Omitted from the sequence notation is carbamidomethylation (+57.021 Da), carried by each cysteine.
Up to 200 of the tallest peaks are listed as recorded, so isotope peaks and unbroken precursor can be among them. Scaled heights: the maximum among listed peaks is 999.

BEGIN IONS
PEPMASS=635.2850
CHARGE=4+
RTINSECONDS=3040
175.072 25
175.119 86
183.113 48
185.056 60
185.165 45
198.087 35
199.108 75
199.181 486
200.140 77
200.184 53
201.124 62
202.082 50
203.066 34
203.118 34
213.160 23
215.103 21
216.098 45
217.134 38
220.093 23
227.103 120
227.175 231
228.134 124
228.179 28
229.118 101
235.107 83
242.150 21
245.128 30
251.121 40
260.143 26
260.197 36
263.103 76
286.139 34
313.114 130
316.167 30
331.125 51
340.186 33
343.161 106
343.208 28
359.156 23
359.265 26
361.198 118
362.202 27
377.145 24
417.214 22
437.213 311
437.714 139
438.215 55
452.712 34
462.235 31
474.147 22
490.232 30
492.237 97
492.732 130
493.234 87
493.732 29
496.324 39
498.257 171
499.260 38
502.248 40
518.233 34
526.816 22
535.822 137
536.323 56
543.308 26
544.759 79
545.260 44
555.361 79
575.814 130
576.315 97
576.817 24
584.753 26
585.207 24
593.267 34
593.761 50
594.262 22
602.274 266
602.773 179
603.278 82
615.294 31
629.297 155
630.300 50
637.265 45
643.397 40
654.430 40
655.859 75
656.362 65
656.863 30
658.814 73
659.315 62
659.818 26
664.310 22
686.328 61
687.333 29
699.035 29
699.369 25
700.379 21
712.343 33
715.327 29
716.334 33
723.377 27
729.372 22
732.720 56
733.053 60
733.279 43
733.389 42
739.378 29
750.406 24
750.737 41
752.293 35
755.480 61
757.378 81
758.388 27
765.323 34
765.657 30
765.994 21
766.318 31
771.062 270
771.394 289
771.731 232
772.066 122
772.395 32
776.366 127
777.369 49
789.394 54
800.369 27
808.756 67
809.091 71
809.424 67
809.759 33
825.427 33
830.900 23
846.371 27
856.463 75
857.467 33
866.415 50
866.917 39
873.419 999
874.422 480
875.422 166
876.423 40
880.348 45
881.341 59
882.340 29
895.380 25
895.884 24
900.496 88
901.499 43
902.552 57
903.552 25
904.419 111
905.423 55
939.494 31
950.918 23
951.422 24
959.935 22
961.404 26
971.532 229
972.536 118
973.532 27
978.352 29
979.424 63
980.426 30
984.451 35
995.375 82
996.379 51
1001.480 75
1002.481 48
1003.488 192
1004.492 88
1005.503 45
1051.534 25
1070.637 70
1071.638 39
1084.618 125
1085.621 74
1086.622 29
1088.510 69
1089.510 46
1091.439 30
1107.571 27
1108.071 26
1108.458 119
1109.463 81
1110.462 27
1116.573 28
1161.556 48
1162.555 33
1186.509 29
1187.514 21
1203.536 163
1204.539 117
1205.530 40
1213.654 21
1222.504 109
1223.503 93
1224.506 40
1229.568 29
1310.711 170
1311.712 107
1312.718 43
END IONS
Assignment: GGLDFMKDDENIN(deam)SQPFMHWR - 99%
Theoretical neutral mass: 2537.1104 Da; Bonds covered: 16 of 20; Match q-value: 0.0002; Precursor neutral mass: 2537.111 Da
Peak labels: y1 175.12; y2 361.20; y3 498.26; y4 629.30; y5 776.37; y6 873.42; y6^2+ 437.21; y7 1001.48; y8 1088.51; y8^2+ 544.76; y9 1203.54; y9^2+ 602.27; y10^2+ 658.81; y14^2+ 895.38; b3 228.13; b4 343.16; b5 490.23; b9 979.42; b10 1108.46; b11 1222.50; y7-NH3 984.45; y7-NH3^2+ 492.73; y9-NH3 1186.51; y9-H2O^2+ 593.27; y9-NH3^2+ 593.76; y15-NH3^2+ 950.92; b9-H2O 961.40; b10-NH3 1091.44; a3 200.14; a5 462.24; a9 951.42; int(N(deam)S-CO) 175.07; int(N(deam)S-H2O) 185.06; int(SQ-H2O) 198.09; int(LD-CO) 201.12; int(N(deam)S) 203.07; int(SQ) 216.10; int(PF-CO) 217.13; int(LD) 229.12; int(DF-CO) 235.11; int(PF) 245.13; int(MK) 260.14; int(DF) 263.10; int(GLD) 286.14; int(N(deam)SQ-H2O) 313.11; int(N(deam)SQ) 331.13; int(KDD) 359.16; int(DDEN) 474.15; y2 iso1 362.20; y6^2+ iso1 437.71; y6^2+ iso2 438.22; y7-NH3^2+ iso1 493.23; y7-NH3^2+ iso2 493.73; y3 iso1 499.26; y8^2+ iso1 545.26; y9-NH3^2+ iso1 594.26; y9^2+ iso1 602.77; y9^2+ iso2 603.28; y4 iso1 630.30; y10^2+ iso1 659.32; y10^2+ iso2 659.82; y5 iso1 777.37; y6 iso1 874.42; y6 iso2 875.42; y6 iso3 876.42; y14^2+ iso1 895.88; b9 iso1 980.43; y7 iso1 1002.48; y8 iso1 1089.51; b10 iso1 1109.46; b10 iso2 1110.46; y9-NH3 iso1 1187.51; y9 iso1 1204.54; b11 iso1 1223.50; b11 iso2 1224.51

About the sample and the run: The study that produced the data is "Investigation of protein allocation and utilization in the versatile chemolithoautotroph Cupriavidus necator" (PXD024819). Sample from Cupriavidus necator H16. Sample conditions: strain: H16 (DSM 428); genome: GCA_000009285.2; material: whole cells; setting: chemostat steady state; medium: minimal medium, ammonium limitation (fructose carbon source); dilution rate: 0.20 per hour. Protease: trypsin. For these measurements the instrument was Q Exactive HF and fragmentation was done by HCD.